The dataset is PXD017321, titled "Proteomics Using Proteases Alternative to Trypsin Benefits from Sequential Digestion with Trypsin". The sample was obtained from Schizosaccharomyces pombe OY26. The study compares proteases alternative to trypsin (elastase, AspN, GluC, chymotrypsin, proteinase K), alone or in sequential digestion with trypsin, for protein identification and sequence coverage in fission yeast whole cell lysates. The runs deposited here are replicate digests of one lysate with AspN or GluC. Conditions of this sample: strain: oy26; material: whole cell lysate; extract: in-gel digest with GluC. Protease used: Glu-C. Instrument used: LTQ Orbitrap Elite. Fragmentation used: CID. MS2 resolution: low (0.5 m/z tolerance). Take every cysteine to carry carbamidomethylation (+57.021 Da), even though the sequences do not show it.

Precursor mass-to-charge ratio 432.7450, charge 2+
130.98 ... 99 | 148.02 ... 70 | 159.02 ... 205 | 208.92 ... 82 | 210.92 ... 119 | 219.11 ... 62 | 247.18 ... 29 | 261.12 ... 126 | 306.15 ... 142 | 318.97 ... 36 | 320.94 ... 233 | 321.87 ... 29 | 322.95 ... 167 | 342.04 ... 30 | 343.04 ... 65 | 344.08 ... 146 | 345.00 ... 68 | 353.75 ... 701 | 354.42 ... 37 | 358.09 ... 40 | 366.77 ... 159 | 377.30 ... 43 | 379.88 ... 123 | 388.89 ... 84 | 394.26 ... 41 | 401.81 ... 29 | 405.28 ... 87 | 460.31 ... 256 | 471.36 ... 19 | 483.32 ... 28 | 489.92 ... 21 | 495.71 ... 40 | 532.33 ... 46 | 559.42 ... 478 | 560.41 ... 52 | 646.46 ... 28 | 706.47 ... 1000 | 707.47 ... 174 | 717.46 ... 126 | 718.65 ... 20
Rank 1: SAFVKLAE [confident, 99%]
Molecular formula: C40H65N9O12
Matched intensity: 66%
Backbone bonds with an ion: 5 of 7
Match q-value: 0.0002
From protein: Probable pyruvate decarboxylase Pdc101 (pdc101, Q92345)
Residues: 233-240
Residues whose order the peaks leave open: S1-A2, K5-L6
Ions assigned:
* 130.98 = a2 or y1-NH3
* 148.02 = y1
* 159.02 = b2
* 219.11 = y2
* 306.15 = b3
* 353.75 = y6^2
* 377.30 = a4
* 405.28 = b4
* 460.31 = y4
* 559.42 = y5
* 560.41 = y5 M+1
* 646.46 = b6
* 706.47 = y6
* 707.47 = y6 M+1
* 717.46 = b7
* 718.65 = b7 M+1